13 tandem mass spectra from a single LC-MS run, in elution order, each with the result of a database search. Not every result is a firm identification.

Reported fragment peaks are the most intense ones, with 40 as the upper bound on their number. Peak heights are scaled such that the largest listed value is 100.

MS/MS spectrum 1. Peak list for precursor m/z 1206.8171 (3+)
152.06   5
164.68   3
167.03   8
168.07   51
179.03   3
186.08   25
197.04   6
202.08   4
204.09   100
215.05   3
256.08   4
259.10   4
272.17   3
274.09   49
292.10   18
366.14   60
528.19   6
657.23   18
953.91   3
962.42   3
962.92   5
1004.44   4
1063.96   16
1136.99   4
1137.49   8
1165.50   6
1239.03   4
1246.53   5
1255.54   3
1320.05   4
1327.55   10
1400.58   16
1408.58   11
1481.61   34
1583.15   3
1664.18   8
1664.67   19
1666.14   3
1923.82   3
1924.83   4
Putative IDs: no confident match
Observed mass: 3617.429 Da

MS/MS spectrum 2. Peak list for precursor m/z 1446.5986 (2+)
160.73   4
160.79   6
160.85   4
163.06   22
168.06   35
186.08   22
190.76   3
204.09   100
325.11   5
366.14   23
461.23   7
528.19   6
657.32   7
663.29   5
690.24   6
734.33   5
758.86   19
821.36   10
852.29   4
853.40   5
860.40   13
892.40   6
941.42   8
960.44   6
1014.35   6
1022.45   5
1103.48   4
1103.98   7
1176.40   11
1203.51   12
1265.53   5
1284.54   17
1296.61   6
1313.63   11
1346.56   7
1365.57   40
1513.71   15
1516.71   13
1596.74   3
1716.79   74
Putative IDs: {"AEPPLN[Glycan:HexNAc2Hex6]ASASDQGEK": 0.90}
Modifications: an N-glycan of composition HexNAc2Hex6 on N6
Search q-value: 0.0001
Observed mass: 2891.183 Da
Order not shown by the fragments: A1-E2, P3-N6, S10-D11, Q12-K15
Ions assigned:
m/z 461.23: y(4)
m/z 663.29: y(6)
m/z 734.33: y(7)
m/z 821.36: y(8)
m/z 892.40: y(9)
m/z 1313.63: y(13)
m/z 657.32: y(13)++
m/z 1296.61: y(13)-NH3
m/z 168.06: HexNAc-2H2O oxonium
m/z 186.08: HexNAc-H2O oxonium
m/z 204.09: HexNAc oxonium
m/z 366.14: HexHexNAc oxonium
m/z 528.19: Hex2HexNAc oxonium
m/z 960.44: Y2++
m/z 1203.51: Y5++
m/z 1513.71: Y0
m/z 1716.79: Y1

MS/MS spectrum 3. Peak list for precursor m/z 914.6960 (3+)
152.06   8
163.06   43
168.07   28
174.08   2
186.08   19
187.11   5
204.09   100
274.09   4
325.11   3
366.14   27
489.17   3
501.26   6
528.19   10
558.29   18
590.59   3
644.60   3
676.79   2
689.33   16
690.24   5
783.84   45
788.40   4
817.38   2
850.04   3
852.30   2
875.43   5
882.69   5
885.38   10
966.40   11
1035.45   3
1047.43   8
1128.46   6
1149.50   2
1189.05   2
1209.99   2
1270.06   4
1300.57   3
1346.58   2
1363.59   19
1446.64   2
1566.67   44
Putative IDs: {"DVNC[Carbamidomethyl]SVMGPQEK plus an N-glycan near 1378 Da; its composition is open": 0.90}
Observed mass: 2741.066 Da
Ions assigned:
m/z 501.26: y(4)
m/z 558.29: y(5)
m/z 689.33: y(6)
m/z 788.40: y(7)
m/z 875.43: y(8)
m/z 1035.45: y(9)
m/z 1149.50: y(10)
m/z 489.17: b(4)
m/z 187.11: a(2)
m/z 168.07: HexNAc-2H2O oxonium
m/z 186.08: HexNAc-H2O oxonium
m/z 204.09: HexNAc oxonium
m/z 366.14: HexHexNAc oxonium
m/z 528.19: Hex2HexNAc oxonium
m/z 590.59: Y2+++
m/z 644.60: Y3+++
m/z 783.84: Y1++
m/z 885.38: Y2++
m/z 966.40: Y3++
m/z 1047.43: Y4++
m/z 1128.46: Y5++
m/z 1363.59: Y0
m/z 1566.67: Y1

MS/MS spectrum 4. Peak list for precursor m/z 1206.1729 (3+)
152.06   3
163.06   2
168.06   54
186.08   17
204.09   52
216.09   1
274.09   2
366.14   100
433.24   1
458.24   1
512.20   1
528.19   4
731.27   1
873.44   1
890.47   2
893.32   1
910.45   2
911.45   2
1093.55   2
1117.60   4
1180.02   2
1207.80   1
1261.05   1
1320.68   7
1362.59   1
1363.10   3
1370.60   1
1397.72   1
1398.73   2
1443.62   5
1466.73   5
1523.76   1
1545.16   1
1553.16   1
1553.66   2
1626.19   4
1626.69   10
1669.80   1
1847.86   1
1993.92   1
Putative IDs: {"VQPFN[Glycan:HexNAc6Hex7Fuc1]VTQGK": 0.90}
Modifications: an N-glycan of composition HexNAc6Hex7Fuc1 on N5
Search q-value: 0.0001
Observed mass: 3615.497 Da
Order not shown by the fragments: V1-Q2, P3-V6, T7-K10
Ions assigned:
m/z 433.24: y(4)
m/z 890.47: y(8)
m/z 873.44: y(8)-NH3
m/z 168.06: HexNAc-2H2O oxonium
m/z 186.08: HexNAc-H2O oxonium
m/z 204.09: HexNAc oxonium
m/z 366.14: HexHexNAc oxonium
m/z 512.20: HexHexNAcFuc oxonium
m/z 528.19: Hex2HexNAc oxonium
m/z 1117.60: Y0
m/z 1320.68: Y1
m/z 1466.73: Y1+Fuc
m/z 1523.76: Y2
m/z 1669.80: Y2+Fuc
m/z 1847.86: Y4
m/z 458.24: internal-PFNV

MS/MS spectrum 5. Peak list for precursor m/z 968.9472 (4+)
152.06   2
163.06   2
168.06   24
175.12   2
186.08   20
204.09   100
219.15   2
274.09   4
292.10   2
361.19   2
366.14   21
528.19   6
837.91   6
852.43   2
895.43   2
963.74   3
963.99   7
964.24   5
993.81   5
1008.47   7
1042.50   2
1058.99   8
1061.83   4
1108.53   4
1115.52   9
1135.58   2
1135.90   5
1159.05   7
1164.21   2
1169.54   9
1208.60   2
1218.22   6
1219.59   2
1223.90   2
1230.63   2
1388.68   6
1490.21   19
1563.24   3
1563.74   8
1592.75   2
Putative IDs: {"FVNVTVTPEDQC[Carbamidomethyl]RPNNVC[Carbamidomethyl]TGVLTR, glycosylated (about 1095 Da of glycan, composition uncertain), taking the precursor as the M+1 isotope peak": 0.90}
Observed mass: 3871.760 Da
Ions assigned:
m/z 175.12: y(1)
m/z 837.91: y(14)++
m/z 895.43: y(15)++
m/z 1008.47: y(17)++
m/z 1058.99: y(18)++
m/z 1108.53: y(19)++
m/z 1159.05: y(20)++
m/z 361.19: b(3)
m/z 219.15: a(2)
m/z 168.06: HexNAc-2H2O oxonium
m/z 186.08: HexNAc-H2O oxonium
m/z 204.09: HexNAc oxonium
m/z 366.14: HexHexNAc oxonium
m/z 528.19: Hex2HexNAc oxonium
m/z 993.81: Y1+++
m/z 1115.52: Y3+++
m/z 1169.54: Y4+++
m/z 1388.68: Y0++
m/z 1490.21: Y1++

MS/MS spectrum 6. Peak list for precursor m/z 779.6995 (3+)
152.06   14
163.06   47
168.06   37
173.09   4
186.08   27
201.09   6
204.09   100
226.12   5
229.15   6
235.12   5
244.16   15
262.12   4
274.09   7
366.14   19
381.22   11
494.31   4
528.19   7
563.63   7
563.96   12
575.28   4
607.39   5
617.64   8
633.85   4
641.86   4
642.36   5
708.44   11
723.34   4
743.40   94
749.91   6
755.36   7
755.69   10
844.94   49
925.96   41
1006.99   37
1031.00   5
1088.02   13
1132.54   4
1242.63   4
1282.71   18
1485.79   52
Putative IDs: {"AEFN[Glycan:HexNAc2Hex4]ITLIHPK": 0.90}
Modifications: an N-glycan of composition HexNAc2Hex4 on N4
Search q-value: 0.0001
Observed mass: 2336.077 Da
Order not shown by the fragments: A1-E2, F3-I5, P10-K11
Ions assigned:
m/z 244.16: y(2)
m/z 381.22: y(3)
m/z 494.31: y(4)
m/z 607.39: y(5)
m/z 708.44: y(6)
m/z 201.09: b(2)
m/z 575.28: b(5)
m/z 173.09: a(2)
m/z 168.06: HexNAc-2H2O oxonium
m/z 186.08: HexNAc-H2O oxonium
m/z 204.09: HexNAc oxonium
m/z 366.14: HexHexNAc oxonium
m/z 528.19: Hex2HexNAc oxonium
m/z 563.63: Y2+++
m/z 617.64: Y3+++
m/z 641.86: Y0++
m/z 743.40: Y1++
m/z 844.94: Y2++
m/z 925.96: Y3++
m/z 1006.99: Y4++
m/z 1088.02: Y5++
m/z 1282.71: Y0
m/z 1485.79: Y1
m/z 235.12: internal-HP
m/z 262.12: internal-FN
m/z 563.96: Y2+++ isotope
m/z 642.36: Y0++ isotope

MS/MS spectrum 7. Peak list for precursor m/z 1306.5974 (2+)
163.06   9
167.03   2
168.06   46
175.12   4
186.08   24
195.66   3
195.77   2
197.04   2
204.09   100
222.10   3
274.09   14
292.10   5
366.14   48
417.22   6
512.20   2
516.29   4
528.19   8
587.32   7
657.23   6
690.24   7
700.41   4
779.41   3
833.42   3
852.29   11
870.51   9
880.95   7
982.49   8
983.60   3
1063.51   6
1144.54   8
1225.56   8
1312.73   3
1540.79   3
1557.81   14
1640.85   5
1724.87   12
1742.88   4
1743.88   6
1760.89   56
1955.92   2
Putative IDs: {"NMSNQLGLLAVNQR plus an N-glycan near 1054 Da; its composition is open": 0.90}
Observed mass: 2611.180 Da
Ions assigned:
m/z 175.12: y(1)
m/z 417.22: y(3)
m/z 516.29: y(4)
m/z 587.32: y(5)
m/z 700.41: y(6)
m/z 870.51: y(8)
m/z 983.60: y(9)
m/z 1312.73: y(12)
m/z 168.06: HexNAc-2H2O oxonium
m/z 186.08: HexNAc-H2O oxonium
m/z 204.09: HexNAc oxonium
m/z 366.14: HexHexNAc oxonium
m/z 528.19: Hex2HexNAc oxonium
m/z 779.41: Y0++
m/z 880.95: Y1++
m/z 982.49: Y2++
m/z 1063.51: Y3++
m/z 1144.54: Y4++
m/z 1225.56: Y5++
m/z 1557.81: Y0
m/z 1760.89: Y1

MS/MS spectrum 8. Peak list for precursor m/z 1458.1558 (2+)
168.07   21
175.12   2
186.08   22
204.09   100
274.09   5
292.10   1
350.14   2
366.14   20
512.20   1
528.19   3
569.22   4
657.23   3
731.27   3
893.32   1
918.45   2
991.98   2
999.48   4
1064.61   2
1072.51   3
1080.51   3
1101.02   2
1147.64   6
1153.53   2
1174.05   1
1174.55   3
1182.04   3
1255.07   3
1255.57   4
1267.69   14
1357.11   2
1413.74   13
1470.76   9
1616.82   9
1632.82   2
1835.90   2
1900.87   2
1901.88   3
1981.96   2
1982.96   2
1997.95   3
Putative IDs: unassigned
Observed mass: 2914.297 Da

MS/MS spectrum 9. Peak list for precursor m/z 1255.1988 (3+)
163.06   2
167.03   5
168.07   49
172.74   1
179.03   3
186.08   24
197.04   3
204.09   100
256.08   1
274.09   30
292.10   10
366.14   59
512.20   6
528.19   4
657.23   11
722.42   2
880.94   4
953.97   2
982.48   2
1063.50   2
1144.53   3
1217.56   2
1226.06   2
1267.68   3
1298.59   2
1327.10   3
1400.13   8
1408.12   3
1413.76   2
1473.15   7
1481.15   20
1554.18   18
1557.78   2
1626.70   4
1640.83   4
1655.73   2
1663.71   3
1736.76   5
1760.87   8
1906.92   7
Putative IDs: no reliable match
Observed mass: 3762.575 Da

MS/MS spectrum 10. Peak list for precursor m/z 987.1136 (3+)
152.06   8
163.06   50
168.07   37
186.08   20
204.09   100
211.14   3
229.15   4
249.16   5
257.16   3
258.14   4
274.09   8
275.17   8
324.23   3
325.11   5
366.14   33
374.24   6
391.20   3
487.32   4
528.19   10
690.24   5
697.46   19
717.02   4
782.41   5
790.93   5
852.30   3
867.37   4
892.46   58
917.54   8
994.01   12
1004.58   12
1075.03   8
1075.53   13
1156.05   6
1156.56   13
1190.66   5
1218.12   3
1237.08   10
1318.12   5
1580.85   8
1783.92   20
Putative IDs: {"IYNWSGYPLLVQK, glycosylated (about 1378 Da of glycan, composition uncertain)": 0.90}
Observed mass: 2958.319 Da
Ions assigned:
m/z 275.17: y(2)
m/z 374.24: y(3)
m/z 487.32: y(4)
m/z 697.46: y(6)
m/z 917.54: y(8)
m/z 1004.58: y(9)
m/z 1190.66: y(10)
m/z 391.20: b(3)
m/z 257.16: y(2)-H2O
m/z 258.14: y(2)-NH3
m/z 867.37: b(7)-NH3
m/z 249.16: a(2)
m/z 168.07: HexNAc-2H2O oxonium
m/z 186.08: HexNAc-H2O oxonium
m/z 204.09: HexNAc oxonium
m/z 366.14: HexHexNAc oxonium
m/z 528.19: Hex2HexNAc oxonium
m/z 717.02: Y3+++
m/z 790.93: Y0++
m/z 892.46: Y1++
m/z 994.01: Y2++
m/z 1075.03: Y3++
m/z 1156.05: Y4++
m/z 1237.08: Y5++
m/z 1580.85: Y0
m/z 1783.92: Y1
m/z 211.14: internal-PL
m/z 324.23: internal-PLL
m/z 1075.53: Y3++ isotope
m/z 1156.56: Y4++ isotope

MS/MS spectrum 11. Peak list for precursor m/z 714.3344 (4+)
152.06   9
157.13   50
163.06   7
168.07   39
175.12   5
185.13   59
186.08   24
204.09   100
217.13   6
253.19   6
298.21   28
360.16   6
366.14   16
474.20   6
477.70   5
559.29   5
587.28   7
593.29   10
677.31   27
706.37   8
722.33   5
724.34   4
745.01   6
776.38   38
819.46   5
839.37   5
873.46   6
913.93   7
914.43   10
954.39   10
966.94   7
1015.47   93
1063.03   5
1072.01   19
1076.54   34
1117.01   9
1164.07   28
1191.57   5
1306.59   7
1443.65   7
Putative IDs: unassigned
Observed mass: 2853.308 Da

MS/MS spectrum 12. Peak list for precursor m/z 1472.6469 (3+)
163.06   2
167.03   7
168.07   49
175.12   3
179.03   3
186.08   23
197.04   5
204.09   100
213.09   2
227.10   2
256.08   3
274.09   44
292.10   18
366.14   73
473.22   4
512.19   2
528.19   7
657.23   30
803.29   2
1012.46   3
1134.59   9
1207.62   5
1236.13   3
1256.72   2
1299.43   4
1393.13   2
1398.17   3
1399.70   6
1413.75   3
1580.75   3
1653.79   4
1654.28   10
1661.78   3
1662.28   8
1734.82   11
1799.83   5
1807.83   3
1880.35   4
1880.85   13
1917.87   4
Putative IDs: not identified
Observed mass: 4414.919 Da

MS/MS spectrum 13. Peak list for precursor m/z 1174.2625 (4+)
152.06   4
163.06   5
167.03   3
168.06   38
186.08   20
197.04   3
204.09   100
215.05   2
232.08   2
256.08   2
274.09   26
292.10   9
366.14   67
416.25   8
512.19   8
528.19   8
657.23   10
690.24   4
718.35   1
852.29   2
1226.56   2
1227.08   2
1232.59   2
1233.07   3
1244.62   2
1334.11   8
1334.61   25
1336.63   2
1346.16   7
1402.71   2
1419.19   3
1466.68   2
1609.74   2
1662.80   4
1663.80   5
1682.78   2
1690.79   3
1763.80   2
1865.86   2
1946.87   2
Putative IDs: unknown
Observed mass: 4693.021 Da

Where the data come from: Proteins digested either in solution (ISD) or by protein aggregation capture (PAC); optional plasma pretreatments coded SMSC and RPR; LC-MS/MS proteomics. The sample was digested using trypsin. MS/MS fragmentation: HCD.